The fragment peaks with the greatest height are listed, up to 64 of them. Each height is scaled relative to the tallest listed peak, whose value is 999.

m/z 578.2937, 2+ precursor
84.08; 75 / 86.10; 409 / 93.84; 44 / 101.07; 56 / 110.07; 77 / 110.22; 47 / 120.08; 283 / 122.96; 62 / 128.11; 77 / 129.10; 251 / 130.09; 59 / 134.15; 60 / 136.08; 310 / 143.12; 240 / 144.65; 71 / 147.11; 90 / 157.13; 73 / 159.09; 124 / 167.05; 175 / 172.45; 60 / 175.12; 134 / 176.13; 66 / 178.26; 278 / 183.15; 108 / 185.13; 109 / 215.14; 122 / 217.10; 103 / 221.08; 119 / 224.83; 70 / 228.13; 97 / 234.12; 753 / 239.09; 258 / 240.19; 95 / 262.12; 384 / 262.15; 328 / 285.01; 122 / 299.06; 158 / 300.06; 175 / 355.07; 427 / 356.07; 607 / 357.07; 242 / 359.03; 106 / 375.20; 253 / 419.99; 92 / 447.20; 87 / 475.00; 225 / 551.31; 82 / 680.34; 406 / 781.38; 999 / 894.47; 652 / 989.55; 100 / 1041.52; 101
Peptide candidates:
* NFITGFVDSR (prob. 0.99)
PTMs: none
Elemental formula: C52H78N14O16
Calculated monoisotopic mass: 1154.5720 Da
Mass error: +0.7 ppm
Backbone bonds with an ion: 5 of 9
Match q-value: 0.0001
Order not shown by the fragments: N1-F2, T4-F6, V7-D8
Marked peaks:
84.08; 75 = ? / 86.10; 409 = immonium L/I / 93.84; 44 = ? / 101.07; 56 = ? / 110.07; 77 = ? / 110.22; 47 = ? / 120.08; 283 = immonium F / 122.96; 62 = ? / 128.11; 77 = ? / 129.10; 251 = ? / 130.09; 59 = ? / 134.15; 60 = ? / 136.08; 310 = ? / 143.12; 240 = ? / 144.65; 71 = ? / 147.11; 90 = ? / 157.13; 73 = ? / 159.09; 124 = ? / 167.05; 175 = ? / 172.45; 60 = ? / 175.12; 134 = y1 / 176.13; 66 = ? / 178.26; 278 = ? / 183.15; 108 = ? / 185.13; 109 = ? / 215.14; 122 = IT internal / 217.10; 103 = ? / 221.08; 119 = ? / 224.83; 70 = ? / 228.13; 97 = ? / 234.12; 753 = a2 / 239.09; 258 = ? / 240.19; 95 = ? / 262.12; 384 = b2 / 262.15; 328 = y2 / 285.01; 122 = ? / 299.06; 158 = ? / 300.06; 175 = ? / 355.07; 427 = ? / 356.07; 607 = ? / 357.07; 242 = ? / 359.03; 106 = ? / 375.20; 253 = b3 / 419.99; 92 = ? / 447.20; 87 = ? / 475.00; 225 = ? / 551.31; 82 = ? / 680.34; 406 = b6 / 781.38; 999 = y7 / 894.47; 652 = y8 / 989.55; 100 = ? / 1041.52; 101 = ?

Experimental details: Conditions of this sample: organism: Saccharomyces cerevisiae. Proteins were digested with trypsin. For these spectra the fragmentation method was HCD.